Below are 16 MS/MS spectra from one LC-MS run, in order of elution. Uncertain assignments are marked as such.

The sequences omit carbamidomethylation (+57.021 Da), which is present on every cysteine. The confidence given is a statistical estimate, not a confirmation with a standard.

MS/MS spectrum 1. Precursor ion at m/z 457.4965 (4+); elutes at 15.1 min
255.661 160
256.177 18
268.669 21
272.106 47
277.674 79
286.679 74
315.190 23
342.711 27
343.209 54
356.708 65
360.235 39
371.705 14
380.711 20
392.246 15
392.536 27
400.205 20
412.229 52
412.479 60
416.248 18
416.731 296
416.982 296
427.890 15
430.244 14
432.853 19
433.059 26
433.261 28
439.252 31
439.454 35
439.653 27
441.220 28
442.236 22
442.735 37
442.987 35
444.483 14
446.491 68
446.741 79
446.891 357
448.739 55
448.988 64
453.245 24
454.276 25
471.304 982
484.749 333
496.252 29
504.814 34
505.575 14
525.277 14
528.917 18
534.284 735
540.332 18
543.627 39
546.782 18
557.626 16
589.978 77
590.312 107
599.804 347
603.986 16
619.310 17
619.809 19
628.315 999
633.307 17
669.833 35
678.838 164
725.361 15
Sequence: RVSKTGMVSRTQSRAY (99%)
PTMs: none; Bond coverage: 10 of 15; Protein match: 3-carboxymuconate cyclase (CHLRE_06g265300v5, A0A2K3DMY6); Protein positions: 233-248
Annotated peaks: {"256.177": "b2", "277.674": "b5-H2O++", "286.679": "b5++", "315.190": "b6++", "343.209": "b3", "371.705": "b7-H2O++", "380.711": "b7++", "400.205": "y10+++", "416.248": "internal-VSKT", "430.244": "b8++", "453.245": "precursor-NH3++++", "454.276": "b4-NH3", "471.304": "b4", "484.749": "y8++", "496.252": "y4", "525.277": "y9-H2O++", "534.284": "y9++", "557.626": "y15+++", "599.804": "y10++", "619.310": "y11-H2O++", "619.809": "y11-H2O++ isotope", "628.315": "y11++", "669.833": "y12-H2O++", "678.838": "y12++", "725.361": "y6"}

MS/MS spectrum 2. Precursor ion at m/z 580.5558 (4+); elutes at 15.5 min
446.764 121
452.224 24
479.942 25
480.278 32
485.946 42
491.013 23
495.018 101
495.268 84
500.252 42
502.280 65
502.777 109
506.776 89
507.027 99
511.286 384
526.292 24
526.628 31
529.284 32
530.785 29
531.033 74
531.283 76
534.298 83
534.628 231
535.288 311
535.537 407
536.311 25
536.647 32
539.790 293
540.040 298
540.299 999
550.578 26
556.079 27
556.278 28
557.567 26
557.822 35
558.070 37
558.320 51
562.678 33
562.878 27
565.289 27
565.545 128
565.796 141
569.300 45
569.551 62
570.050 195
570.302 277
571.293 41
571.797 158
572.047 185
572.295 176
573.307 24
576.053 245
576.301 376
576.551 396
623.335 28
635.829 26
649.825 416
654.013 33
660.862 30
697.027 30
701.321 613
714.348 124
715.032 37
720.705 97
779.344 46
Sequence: AAAESRDAARVAEERKRRNY (90%)
PTMs: none; Bond coverage: 6 of 19
Annotated peaks: {"446.764": "y6++", "452.224": "y3", "500.252": "b10++", "502.280": "y7-H2O++", "502.777": "y7-NH3++", "511.286": "y7++", "540.299": "y13+++", "571.293": "b16+++", "576.053": "precursor-H2O++++", "576.301": "precursor-NH3++++", "576.551": "precursor-NH3++++ isotope", "623.335": "b17+++", "649.825": "b13++", "660.862": "y10++", "701.321": "b7", "714.348": "b14++"}

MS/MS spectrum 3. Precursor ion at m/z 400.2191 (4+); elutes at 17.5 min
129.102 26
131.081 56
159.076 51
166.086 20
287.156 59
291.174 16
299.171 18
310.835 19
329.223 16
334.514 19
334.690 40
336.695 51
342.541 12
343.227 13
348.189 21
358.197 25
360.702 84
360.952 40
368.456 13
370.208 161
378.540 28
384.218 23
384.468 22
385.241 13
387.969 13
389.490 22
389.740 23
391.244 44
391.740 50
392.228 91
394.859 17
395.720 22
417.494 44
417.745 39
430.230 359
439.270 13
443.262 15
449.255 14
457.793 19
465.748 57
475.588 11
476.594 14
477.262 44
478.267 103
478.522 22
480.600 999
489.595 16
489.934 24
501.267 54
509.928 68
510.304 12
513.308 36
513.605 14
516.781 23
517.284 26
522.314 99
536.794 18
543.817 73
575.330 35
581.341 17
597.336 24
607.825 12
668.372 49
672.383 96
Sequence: SAPKAAAAAPSRASWR (90%)
PTMs: none; Bond coverage: 5 of 15; Protein match: 38 kDa ribosome-associated protein (Rap38, Q6Y682); Protein positions: 386-401
Annotated peaks: {"131.081": "a2", "159.076": "b2", "287.156": "y7+++", "299.171": "b7++", "310.835": "y8+++", "334.514": "y9+++", "334.690": "b8++", "360.702": "y14++++", "360.952": "y14++++ isotope", "370.208": "b9++", "395.720": "precursor-H2O++++", "430.230": "y7++", "465.748": "y8++", "480.600": "y14+++", "501.267": "y9++", "510.304": "internal-PKAAAA", "597.336": "b7", "607.825": "y12++", "668.372": "b8"}

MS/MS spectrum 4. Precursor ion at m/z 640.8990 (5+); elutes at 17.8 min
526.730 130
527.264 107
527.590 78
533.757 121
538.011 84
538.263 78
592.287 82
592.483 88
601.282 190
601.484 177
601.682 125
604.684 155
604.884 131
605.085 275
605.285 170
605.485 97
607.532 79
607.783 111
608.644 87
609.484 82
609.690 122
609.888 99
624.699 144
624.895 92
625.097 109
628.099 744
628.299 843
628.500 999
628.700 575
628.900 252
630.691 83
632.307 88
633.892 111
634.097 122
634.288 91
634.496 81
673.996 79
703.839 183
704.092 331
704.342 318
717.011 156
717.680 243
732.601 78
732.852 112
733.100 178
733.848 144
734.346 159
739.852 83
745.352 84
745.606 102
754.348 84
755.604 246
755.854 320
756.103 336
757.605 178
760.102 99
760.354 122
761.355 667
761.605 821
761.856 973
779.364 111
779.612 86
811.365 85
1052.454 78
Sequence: SADDKKEYDEKAAKDKERYQKEM[+15.9949]ESY (60%); or something unlisted (40%)
Annotated peaks: {"526.730": "b9++", "527.264": "b14+++", "628.099": "precursor-CH4SO^5", "628.299": "b6-NH3", "673.996": "y16+++", "717.011": "y17+++", "779.364": "y12-CH4SO++", "811.365": "y12++", "1052.454": "b9"}

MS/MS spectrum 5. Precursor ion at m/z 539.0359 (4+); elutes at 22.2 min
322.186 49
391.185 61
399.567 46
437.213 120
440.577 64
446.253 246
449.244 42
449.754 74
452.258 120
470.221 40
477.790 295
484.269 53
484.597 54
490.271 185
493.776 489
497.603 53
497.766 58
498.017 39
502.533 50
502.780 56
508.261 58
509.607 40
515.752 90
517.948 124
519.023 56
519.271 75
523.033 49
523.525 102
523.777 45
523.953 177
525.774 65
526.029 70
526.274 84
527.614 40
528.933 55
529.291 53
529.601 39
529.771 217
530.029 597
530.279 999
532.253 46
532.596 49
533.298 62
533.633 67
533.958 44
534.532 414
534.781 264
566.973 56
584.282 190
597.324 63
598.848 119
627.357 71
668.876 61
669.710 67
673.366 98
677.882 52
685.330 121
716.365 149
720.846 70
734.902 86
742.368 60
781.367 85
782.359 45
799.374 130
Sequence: RITTRKAPSGQGTNTFDRF (90%)
PTMs: none; Bond coverage: 7 of 18; Protein match: Small ribosomal subunit protein uS10 domain-containing protein (CHLRE_16g660150v5, A0A2K3CTK0); Protein positions: 64-82
Annotated peaks: {"322.186": "y2", "391.185": "y6-H2O++", "399.567": "b11+++", "437.213": "y3", "452.258": "b13+++", "470.221": "y8-H2O++", "490.271": "b14+++", "523.953": "b15+++", "534.532": "precursor-H2O++++", "534.781": "precursor-NH3++++", "584.282": "y4", "598.848": "b11++", "627.357": "b12++", "668.876": "b13-H2O++", "677.882": "b13++", "685.330": "y5", "734.902": "b14++", "781.367": "y6-H2O", "799.374": "y6"}

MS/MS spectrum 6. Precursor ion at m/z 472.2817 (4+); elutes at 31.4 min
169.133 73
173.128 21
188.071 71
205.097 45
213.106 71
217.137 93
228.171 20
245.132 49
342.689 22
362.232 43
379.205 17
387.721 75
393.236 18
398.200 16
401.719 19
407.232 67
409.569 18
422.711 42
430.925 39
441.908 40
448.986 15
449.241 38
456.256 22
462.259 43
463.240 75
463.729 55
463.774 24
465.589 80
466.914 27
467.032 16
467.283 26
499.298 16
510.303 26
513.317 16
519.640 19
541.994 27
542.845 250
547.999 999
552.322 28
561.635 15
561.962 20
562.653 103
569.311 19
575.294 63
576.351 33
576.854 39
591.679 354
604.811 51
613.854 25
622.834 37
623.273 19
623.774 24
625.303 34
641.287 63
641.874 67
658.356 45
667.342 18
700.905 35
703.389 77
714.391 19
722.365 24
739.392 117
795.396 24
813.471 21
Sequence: LMIKGCVPGTKKRAITL (90%)
PTMs: only the fixed ones; Bond coverage: 5 of 16
Annotated peaks: {"217.137": "a2", "245.132": "b2", "362.232": "y10+++", "401.719": "b7++", "510.303": "y14+++", "542.845": "y10++", "547.999": "y15+++", "591.679": "y16+++", "700.905": "y13++"}

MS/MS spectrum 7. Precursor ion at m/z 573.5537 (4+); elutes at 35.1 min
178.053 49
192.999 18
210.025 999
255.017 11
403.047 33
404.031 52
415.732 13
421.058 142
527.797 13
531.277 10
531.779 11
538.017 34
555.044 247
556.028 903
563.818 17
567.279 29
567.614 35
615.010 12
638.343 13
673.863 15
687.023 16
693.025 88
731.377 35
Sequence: TLIRM[+15.9949]QADATLPVEQRRNY (90%)
PTMs: oxidation on M5; Bond coverage: 5 of 18; Protein match: Mitochondrial substrate carrier protein (CHLRE_16g672650v5, A0A2K3CVN0); Protein positions: 105-123
Annotated peaks: {"415.732": "b7++", "531.277": "y8++", "531.779": "y8++ isotope", "638.343": "y10++", "673.863": "y11++", "693.025": "y17+++", "731.377": "y12++"}

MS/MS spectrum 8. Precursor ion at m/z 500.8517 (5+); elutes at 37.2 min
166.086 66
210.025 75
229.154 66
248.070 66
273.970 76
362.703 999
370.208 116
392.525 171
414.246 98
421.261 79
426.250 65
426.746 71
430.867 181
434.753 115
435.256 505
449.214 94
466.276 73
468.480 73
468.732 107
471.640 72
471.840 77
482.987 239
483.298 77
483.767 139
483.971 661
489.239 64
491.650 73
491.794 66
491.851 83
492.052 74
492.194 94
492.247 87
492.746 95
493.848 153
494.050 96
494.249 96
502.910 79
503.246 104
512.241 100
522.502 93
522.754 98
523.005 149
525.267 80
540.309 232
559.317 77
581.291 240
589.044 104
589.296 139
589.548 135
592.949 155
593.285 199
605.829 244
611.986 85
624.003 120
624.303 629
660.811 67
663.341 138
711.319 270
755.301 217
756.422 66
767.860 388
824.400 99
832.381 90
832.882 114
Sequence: RKEPNFKCDDMIIEAKKGSSF (90%)
PTMs: only the fixed ones; Bond coverage: 9 of 20; Protein match: 38 kDa ribosome-associated protein (Rap38, Q6Y682); Protein positions: 365-385
Annotated peaks: {"166.086": "y1", "362.703": "y7++", "392.525": "b9+++", "414.246": "b3", "430.867": "b10+++", "483.767": "y9++", "512.241": "b12+++", "525.267": "y5", "540.309": "y10++", "592.949": "b14+++", "593.285": "b14+++ isotope", "605.829": "y11++", "663.341": "y12++", "711.319": "b11++", "767.860": "b12++", "824.400": "b13++"}

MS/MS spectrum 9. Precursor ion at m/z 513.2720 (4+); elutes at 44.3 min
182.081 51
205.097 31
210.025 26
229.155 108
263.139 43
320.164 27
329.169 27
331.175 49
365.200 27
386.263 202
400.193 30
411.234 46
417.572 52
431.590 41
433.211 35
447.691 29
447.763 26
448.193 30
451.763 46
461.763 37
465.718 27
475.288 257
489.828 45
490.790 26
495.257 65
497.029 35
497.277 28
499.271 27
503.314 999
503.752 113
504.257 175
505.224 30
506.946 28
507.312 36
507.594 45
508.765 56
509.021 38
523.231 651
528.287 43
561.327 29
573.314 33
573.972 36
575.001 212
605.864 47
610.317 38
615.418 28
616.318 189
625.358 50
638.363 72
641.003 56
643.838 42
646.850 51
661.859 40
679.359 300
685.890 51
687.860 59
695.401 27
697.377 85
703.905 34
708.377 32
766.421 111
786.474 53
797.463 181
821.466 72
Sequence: RNEKETGDDIRLSTRLF (90%)
PTMs: none; Bond coverage: 6 of 16; Protein match: Golgi apparatus protein 1 (CHLRE_01g005050v5, A8JFZ2); Protein positions: 225-241
Annotated peaks: {"320.164": "b5-H2O++", "329.169": "b5++", "400.193": "b3", "465.718": "b8++", "503.314": "y8++", "508.765": "precursor-H2O++++", "509.021": "precursor-NH3++++", "523.231": "b9++", "528.287": "b4", "646.850": "y11++", "697.377": "y12++"}

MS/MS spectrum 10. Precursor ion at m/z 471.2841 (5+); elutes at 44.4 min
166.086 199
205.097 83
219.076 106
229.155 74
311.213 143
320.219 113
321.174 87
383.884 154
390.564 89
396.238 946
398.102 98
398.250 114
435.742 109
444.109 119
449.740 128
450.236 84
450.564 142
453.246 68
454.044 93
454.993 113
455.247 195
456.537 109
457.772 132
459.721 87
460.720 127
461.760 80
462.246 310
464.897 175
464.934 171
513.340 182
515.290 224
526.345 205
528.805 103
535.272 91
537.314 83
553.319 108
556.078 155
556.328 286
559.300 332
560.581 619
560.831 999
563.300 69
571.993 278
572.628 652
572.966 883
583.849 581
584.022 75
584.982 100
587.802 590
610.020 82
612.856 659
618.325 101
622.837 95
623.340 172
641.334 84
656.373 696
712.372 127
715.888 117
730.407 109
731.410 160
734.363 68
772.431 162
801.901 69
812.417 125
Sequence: GRAIKLGIIEDTTNRNRLAKL (90%)
PTMs: none; Bond coverage: 6 of 20; Protein match: Heat shock protein 90B (HSP90B, A0A220IUF1); Protein positions: 514-534
Annotated peaks: {"311.213": "b6-H2O++", "320.219": "b6++", "396.238": "y10+++", "398.250": "b4", "515.290": "y13+++", "526.345": "b5", "571.993": "y15+++", "583.849": "b11++", "715.888": "y12++", "772.431": "y13++"}

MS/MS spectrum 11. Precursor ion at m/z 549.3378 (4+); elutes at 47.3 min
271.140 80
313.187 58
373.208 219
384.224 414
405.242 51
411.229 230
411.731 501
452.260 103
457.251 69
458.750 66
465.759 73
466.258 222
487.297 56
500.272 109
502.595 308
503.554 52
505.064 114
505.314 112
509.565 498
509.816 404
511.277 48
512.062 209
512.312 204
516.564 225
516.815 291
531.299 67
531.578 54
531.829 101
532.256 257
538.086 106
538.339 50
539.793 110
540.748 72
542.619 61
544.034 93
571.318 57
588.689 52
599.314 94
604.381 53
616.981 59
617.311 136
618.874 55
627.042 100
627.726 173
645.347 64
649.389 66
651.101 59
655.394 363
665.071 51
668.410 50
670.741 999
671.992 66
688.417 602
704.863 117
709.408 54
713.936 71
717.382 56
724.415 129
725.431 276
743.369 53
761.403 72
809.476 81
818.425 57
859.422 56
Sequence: ALEAVRKGALAVGVKGKDTVVL (90%)
PTMs: none; Bond coverage: 10 of 21; Protein match: Proteasome subunit alpha type (CHLRE_01g030850v5, A8HQI6); Protein positions: 24-45
Annotated peaks: {"313.187": "internal-GALA", "505.314": "b10++", "531.578": "y21++++", "531.829": "b11-H2O++", "588.689": "b18+++", "618.874": "b13++", "627.726": "y19+++", "655.394": "b20+++", "668.410": "b14++", "670.741": "y20+++", "688.417": "b21+++", "713.936": "y15++"}

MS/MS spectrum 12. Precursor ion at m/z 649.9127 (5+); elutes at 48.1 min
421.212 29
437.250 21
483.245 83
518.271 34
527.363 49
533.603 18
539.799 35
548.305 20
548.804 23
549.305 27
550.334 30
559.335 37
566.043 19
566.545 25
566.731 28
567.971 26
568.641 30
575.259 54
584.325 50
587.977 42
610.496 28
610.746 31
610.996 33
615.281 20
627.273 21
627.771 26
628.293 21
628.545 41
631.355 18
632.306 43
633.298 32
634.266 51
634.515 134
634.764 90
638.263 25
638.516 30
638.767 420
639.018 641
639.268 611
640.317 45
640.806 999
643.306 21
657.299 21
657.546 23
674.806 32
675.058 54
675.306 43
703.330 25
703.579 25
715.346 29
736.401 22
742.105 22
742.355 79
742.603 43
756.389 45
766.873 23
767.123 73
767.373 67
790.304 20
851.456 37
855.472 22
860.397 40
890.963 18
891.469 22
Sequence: AAKSGRM[+15.9949]AAEAIVEGSANGTKM[+15.9949]CGEDAIRVY (60%); or something unlisted (40%)
Annotated peaks: {"437.250": "y3", "550.334": "y4", "736.401": "y6"}

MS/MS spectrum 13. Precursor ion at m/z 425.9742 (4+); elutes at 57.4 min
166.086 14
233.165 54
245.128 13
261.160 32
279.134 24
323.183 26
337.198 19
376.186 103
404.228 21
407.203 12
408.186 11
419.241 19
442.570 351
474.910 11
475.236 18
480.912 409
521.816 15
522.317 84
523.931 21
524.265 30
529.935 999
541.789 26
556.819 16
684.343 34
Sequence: IFDDKLNRDVRYF (99%)
PTMs: none; Bond coverage: 6 of 12; Protein match: Serine/threonine-protein phosphatase (CHLRE_06g308350v5, A8IMP0); Protein positions: 275-287
Annotated peaks: {"166.086": "y1", "233.165": "a2", "261.160": "b2", "376.186": "b3", "404.228": "y9+++", "419.241": "internal-VRY", "442.570": "y10+++", "480.912": "y11+++", "529.935": "y12+++", "541.789": "y8++"}

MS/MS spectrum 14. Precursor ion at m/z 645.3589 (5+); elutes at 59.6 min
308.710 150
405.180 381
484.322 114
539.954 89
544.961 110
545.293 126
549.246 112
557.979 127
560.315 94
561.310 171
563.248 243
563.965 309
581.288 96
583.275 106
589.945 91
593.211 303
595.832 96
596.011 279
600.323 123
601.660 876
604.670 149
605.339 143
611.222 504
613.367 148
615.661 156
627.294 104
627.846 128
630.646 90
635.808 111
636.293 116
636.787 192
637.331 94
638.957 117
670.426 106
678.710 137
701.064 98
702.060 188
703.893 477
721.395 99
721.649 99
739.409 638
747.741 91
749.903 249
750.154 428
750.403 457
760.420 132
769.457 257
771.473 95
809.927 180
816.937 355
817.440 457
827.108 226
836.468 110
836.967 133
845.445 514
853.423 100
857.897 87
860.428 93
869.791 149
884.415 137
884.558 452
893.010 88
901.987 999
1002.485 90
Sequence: IIDKEGVVQHATINNLAFGRSVDETKRVL (90%)
PTMs: none; Bond coverage: 7 of 28
Annotated peaks: {"308.710": "y5++", "544.961": "b15+++", "545.293": "b15+++ isotope", "560.315": "b10++", "595.832": "b11++", "702.060": "y19+++", "703.893": "y12++", "739.409": "y13++", "747.741": "y20+++", "816.937": "b15++", "817.440": "b15++ isotope", "869.791": "b24+++"}

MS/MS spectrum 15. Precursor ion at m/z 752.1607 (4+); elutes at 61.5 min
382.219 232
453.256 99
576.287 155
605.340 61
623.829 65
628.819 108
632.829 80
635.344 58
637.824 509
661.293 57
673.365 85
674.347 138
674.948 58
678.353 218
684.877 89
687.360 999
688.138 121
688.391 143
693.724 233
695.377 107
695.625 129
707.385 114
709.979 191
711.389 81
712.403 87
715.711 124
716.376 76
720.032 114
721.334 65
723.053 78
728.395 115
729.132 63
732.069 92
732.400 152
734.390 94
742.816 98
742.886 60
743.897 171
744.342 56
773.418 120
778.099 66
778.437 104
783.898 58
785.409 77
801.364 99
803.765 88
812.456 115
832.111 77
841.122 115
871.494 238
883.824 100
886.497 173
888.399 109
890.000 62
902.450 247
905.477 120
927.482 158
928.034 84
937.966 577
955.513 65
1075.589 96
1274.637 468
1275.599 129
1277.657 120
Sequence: AADVKIVDDSHISVDGKQIKIVSSRDPL (90%)
PTMs: none; Bond coverage: 10 of 27; Protein match: Glyceraldehyde-3-phosphate dehydrogenase A, chloroplastic (GAPA, P50362); Protein positions: 92-119
Annotated peaks: {"576.287": "b11++", "623.829": "b12-H2O++", "632.829": "b12++", "674.347": "y6", "693.724": "y19+++", "707.385": "b20+++", "732.069": "y20+++", "732.400": "y20+++ isotope", "773.418": "y7", "778.099": "b22+++", "778.437": "y14++", "812.456": "b8", "841.122": "y23+++", "871.494": "y16++", "883.824": "y24+++", "886.497": "y8", "927.482": "b9", "928.034": "y17++"}

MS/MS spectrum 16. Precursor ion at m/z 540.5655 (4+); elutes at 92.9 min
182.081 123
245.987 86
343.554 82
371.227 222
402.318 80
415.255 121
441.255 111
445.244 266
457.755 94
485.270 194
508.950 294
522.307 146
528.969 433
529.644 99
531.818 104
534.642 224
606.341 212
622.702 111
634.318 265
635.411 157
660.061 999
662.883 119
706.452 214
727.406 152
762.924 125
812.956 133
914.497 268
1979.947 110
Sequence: KLNELSAREAVIEAVKILY (90%)
PTMs: none; Bond coverage: 6 of 18; Protein match: Proteasome subunit alpha type-3 (CHLRE_14g619550v5, A8HP17); Protein positions: 180-198
Annotated peaks: {"182.081": "y1", "485.270": "b4", "508.950": "b14+++", "606.341": "b11++", "635.411": "y5", "660.061": "b18+++", "662.883": "b12++", "706.452": "y6", "727.406": "b13++", "762.924": "b14++"}

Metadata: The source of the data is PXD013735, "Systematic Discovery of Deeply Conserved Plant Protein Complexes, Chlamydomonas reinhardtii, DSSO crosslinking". organism=Chlamydomonas reinhardtii. Co-fractionation and crosslinking mass spectrometry to discover conserved protein complexes in Chlamydomonas reinhardtii. A native cell extract was separated by size exclusion chromatography. Each fraction was crosslinked with DSSO and digested with trypsin or chymotrypsin, and each digest was run twice. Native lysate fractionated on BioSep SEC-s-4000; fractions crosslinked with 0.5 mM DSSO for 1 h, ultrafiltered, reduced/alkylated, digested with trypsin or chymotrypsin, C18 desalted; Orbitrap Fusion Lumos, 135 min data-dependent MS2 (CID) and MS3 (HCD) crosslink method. The sample: run type: fraction series; strain: UTEX 90; material: whole-cell native extract; treatment: DSSO crosslinking (0.5 mM, 1 hour); extract: size exclusion chromatography fraction of native extract; fraction: SEC fraction 15. Proteins were cut into peptides with chymotrypsin. Fragmentation was carried out by CID, with Orbitrap Fusion Lumos as the instrument.